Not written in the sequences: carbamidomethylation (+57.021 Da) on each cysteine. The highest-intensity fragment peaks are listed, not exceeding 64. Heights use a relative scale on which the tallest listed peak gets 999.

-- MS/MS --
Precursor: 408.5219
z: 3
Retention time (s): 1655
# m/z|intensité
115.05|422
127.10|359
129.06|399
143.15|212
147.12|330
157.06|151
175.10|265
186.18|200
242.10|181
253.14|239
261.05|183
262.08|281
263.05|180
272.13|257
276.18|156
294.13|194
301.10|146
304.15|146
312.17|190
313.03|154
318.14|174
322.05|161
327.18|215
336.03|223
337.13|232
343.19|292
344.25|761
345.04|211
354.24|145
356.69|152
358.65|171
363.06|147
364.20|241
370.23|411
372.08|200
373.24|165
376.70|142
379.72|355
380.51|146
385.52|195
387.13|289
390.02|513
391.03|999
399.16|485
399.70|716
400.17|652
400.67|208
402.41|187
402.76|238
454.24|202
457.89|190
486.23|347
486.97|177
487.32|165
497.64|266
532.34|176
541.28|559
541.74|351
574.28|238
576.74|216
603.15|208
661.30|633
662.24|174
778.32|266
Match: AASSESSGDREK
Estimated probability: 99%
Modifications: none
Elemental formula: C46H78N16O23
Error: +1.1 ppm
Matched intensity: 21%
Bond coverage: 7 of 11
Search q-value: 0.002
Protein match: Splicing factor 3B subunit 2 (Sf3b2, Q3UJB0)
Species: Mus musculus
Measured neutral mass: 1222.544 Da
Stretches of unproven order: S6-R10
Assigned peaks: 541.28 y10++, 390.02 y7++, 115.05 a2+, 129.06 y1-H2O+, 147.12 y1+, 778.32 y7+, 497.64 y9++, 402.76 precursor-H2O+++, 576.74 y11++, 143.15 b2+, 454.24 y8++, 276.18 y2+

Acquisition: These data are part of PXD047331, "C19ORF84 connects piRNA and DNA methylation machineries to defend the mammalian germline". Organism(s): Mus musculus. Digestion enzyme: trypsin. Acquired on Orbitrap Fusion Lumos with HCD. Fragment masses are of low resolution, good to about 0.5 m/z.